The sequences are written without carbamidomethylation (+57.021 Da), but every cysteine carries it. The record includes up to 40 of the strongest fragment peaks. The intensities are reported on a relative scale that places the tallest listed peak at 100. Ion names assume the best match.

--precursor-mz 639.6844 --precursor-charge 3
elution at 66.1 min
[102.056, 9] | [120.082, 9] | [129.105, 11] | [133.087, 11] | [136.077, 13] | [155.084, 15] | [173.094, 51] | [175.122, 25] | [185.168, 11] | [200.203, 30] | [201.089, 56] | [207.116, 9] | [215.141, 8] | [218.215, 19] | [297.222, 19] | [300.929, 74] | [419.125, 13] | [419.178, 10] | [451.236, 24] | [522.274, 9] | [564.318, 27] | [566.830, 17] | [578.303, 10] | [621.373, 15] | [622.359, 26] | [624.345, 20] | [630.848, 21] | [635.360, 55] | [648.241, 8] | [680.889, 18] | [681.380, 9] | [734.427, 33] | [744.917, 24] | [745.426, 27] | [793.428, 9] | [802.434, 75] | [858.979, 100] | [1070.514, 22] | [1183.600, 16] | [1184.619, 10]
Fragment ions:
175.12,y1
451.24,y3
564.32,y4
635.36,y5
734.43,y6
566.83,y9++
624.35,y10++
680.89,y11++
744.92,y12++
802.43,y13++
858.98,y14++
201.09,b2
1070.51,b9
1183.60,b10
793.43,y13-H2O++
173.09,a2
102.06,imm(E)
120.08,imm(F)
Sequences that fit:
1. AEIDQIDRELVALFER	99%
Formula: C84H137N23O28; Theoretical neutral mass: 1916.0003 Da; Error: +16.2 ppm; Protein: Chorismate mutase (RAK27_03265, A0AAW9K2J4); Protein's organism: Carnobacterium maltaromaticum; Observed mass: 1916.031 Da; Order taken from the database: A1-E2, R8-E9, F14-E15

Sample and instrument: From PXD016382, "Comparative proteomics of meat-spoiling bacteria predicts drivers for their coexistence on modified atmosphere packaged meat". Sample conditions: material: bacterial cells; medium: meat simulation medium; time: exponential growth phase. Enzyme used for proteolysis: trypsin. Peptides were fragmented with HCD and the spectra were recorded on Q Exactive HF-X.